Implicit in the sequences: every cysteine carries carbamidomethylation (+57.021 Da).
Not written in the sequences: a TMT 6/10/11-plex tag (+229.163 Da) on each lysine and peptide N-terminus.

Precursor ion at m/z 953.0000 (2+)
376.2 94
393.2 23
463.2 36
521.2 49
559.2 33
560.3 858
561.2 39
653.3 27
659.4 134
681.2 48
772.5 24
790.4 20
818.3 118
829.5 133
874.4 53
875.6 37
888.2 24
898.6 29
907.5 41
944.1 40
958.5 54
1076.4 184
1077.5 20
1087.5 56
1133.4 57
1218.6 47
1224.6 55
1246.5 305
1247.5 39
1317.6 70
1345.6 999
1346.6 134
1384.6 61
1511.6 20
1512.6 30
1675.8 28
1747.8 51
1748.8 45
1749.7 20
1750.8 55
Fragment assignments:
y(1): 376.2
y(2): 463.2
y(3): 560.3
y(4): 659.4
y(5): 772.5
y(6): 829.5
y(7): 958.5
y(8): 1087.5
y(9): 1224.6
y(10): 1384.6
b(1): 393.2
b(2): 521.2
b(3): 681.2
b(4): 818.3
b(6): 1076.4
b(7): 1133.4
b(8): 1246.5
b(9): 1345.6
b(11)-18: 1511.6
a(3): 653.3
a(8): 1218.6
a(9): 1317.6
precursor-18(2+): 944.1
y(3) isotope: 561.2
b(6) isotope: 1077.5
b(8) isotope: 1247.5
b(9) isotope: 1346.6
Proposed sequence: YQCHEEGLVPSK - 99%
Modifications: only the fixed ones; Calculated mass: 1903.9868 Da; Cleavages seen: 11 of 11; Protein: Laminin subunit beta-2 (LAMB2, P55268); Species: Homo sapiens; Residues whose order the peaks leave open: none

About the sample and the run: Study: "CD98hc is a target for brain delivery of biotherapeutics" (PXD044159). Organism of origin: Homo sapiens. Peptides were produced with trypsin as the protease. MS instrument: Orbitrap Fusion | fragmentation: CID. Fragment tolerance: 0.5 m/z.